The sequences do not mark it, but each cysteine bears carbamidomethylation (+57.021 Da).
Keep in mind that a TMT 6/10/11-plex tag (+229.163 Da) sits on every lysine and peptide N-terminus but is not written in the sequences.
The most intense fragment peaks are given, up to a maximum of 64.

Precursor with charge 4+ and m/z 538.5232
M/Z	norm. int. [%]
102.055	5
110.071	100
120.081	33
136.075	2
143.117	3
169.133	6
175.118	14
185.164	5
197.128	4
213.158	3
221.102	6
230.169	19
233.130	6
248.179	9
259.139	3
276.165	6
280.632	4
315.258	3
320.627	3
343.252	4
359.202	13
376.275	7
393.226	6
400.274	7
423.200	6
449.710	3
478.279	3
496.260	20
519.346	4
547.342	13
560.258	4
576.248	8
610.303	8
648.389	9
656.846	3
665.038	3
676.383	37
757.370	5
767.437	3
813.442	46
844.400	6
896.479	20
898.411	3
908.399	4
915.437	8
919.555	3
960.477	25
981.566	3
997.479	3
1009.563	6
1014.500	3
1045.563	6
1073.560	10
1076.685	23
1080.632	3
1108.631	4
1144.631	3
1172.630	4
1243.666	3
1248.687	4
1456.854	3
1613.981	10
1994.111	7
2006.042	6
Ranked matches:
* IGFEHM[Oxidation]IVASFNHM[Oxidation]TR - 0.99
Elemental formula: C92[13C]4H148N25[15N]O26S2
Monoisotopic mass: 2150.0604 Da
Precursor mass error: +1.5 ppm
Precursor neutral mass: 2150.064 Da
Stretches of unproven order: S10-N12
What each peak is: 102.055 Imm-E | 110.071 Imm-H | 120.081 Imm-F | 175.118 y_1 | 185.164 int(IV-CO) | 213.158 int(IV) | 230.169 cleaved tag | 259.139 y_2-NH3 | 276.165 y_2 | 280.632 y_4²⁺ | 315.258 a_1 | 343.252 b_1 | 359.202 y_3-CH4SO | 400.274 b_2 | 423.200 y_3 | 496.260 y_4-CH4SO | 519.346 a_3 | 547.342 b_3 | 560.258 y_4 | 610.303 y_5-CH4SO | 648.389 a_4 | 656.846 b_10-H2O²⁺ | 676.383 b_4 | 757.370 y_6-CH4SO | 813.442 b_5 | 844.400 y_7-CH4SO | 896.479 b_6-CH4SO | 908.399 y_7 | 915.437 y_8-CH4SO | 960.477 b_6 | 1009.563 b_7-CH4SO | 1014.500 y_9-CH4SO | 1045.563 a_7 | 1073.560 b_7 | 1108.631 b_8-CH4SO | 1144.631 a_8 | 1172.630 b_8 | 1243.666 b_9

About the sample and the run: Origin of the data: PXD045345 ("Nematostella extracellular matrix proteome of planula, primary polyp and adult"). Organism(s): Nematostella vectensis. Conditions of this sample: material: decellularized mesoglea (extracellular matrix). Digestion of the proteins employed trypsin. The mass spectrometer used for acquisition was Q Exactive.